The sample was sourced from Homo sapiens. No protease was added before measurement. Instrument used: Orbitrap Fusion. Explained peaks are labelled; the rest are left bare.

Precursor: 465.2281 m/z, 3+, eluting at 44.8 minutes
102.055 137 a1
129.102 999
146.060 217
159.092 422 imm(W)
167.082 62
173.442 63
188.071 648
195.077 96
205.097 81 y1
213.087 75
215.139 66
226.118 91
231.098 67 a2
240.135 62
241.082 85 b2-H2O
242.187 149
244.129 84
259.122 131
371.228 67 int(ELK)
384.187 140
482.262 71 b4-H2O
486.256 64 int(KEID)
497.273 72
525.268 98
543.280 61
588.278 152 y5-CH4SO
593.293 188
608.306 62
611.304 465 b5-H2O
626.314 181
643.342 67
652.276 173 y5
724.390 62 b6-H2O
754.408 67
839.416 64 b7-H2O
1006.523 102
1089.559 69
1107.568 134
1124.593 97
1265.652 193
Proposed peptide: EELKEIDKGM(ox)W
Probability: 60%
Neutral mass: 1392.662 Da